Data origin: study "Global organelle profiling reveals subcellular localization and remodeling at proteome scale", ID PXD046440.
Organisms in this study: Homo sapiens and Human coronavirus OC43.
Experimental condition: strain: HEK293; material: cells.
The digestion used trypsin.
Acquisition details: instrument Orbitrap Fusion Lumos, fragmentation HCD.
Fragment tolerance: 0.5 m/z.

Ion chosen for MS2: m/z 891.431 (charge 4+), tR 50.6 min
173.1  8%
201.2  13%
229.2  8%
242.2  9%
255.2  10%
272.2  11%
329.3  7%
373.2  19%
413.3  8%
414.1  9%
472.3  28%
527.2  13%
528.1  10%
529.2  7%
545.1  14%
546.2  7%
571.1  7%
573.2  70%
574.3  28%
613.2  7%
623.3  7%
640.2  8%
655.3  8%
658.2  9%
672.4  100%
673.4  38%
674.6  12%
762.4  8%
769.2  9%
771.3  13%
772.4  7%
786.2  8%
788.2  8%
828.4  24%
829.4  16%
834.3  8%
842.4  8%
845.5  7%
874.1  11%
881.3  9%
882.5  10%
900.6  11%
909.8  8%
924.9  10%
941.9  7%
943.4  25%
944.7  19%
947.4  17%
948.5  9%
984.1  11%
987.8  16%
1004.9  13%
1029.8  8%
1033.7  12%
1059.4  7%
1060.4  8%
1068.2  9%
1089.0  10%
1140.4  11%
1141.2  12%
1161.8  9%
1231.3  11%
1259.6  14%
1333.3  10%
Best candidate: LDDNSIQLFGPGIQPHHC(cam)DLTNM(ox)DGVVTVTPR
Match confidence: very high
PTMs: carbamidomethylation on C18 and oxidation on M23
Share of listed intensity explained: 54%
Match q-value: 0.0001
Species: Homo sapiens
Precursor neutral mass: 3561.695 Da
Residues whose order the peaks leave open: L1-D2, D3-S5, L8-M23, P31-R32
Identified fragments: 229.2 b_2; 272.2 y_2; 373.2 y_3; 472.3 y_4; 527.2 b_5-H2O; 545.1 b_5; 546.2 b_5 isotope; 573.2 y_5; 574.3 y_5 isotope; 640.2 b_6-H2O; 655.3 y_6-NH3; 658.2 b_6; 672.4 y_6; 673.4 y_6 isotope; 769.2 b_7-NH3; 771.3 y_7; 772.4 y_7 isotope; 786.2 b_7; 828.4 y_8; 829.4 y_8 isotope; 874.1 b_23+++; 881.3 b_8-H2O; 943.4 y_9